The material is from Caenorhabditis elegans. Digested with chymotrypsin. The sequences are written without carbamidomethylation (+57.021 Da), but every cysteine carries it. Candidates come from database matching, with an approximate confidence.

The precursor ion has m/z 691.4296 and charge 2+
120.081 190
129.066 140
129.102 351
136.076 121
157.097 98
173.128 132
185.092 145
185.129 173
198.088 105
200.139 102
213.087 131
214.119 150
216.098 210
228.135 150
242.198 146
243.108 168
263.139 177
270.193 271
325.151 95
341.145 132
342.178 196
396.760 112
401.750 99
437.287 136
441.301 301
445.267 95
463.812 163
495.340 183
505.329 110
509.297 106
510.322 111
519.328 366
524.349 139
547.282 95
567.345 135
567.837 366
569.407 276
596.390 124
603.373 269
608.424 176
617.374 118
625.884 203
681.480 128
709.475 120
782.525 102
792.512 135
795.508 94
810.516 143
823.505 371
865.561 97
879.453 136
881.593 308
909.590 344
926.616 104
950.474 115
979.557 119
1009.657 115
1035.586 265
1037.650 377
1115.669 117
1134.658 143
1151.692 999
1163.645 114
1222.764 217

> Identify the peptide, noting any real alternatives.
1) RLPKLTTVQNVL - 99%

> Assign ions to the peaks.
242.20 a(2)+ | 270.19 b(2)+ | 342.18 int. VQN | 396.76 b(7)-H2O++ | 495.34 b(4)+ | 510.32 b(9)-H2O++ | 519.33 b(9)++ | 567.35 b(10)-H2O++ | 567.84 b(10)-NH3++ | 608.42 b(5)+ | 617.37 b(11)-NH3++ | 625.88 b(11)++ | 681.48 a(6)+ | 709.48 b(6)+ | 782.53 a(7)+ | 792.51 b(7)-H2O+ | 810.52 b(7)+ | 881.59 a(8)+ | 909.59 b(8)+ | 1009.66 a(9)+ | 1037.65 b(9)+ | 1134.66 b(10)-NH3+ | 1151.69 b(10)+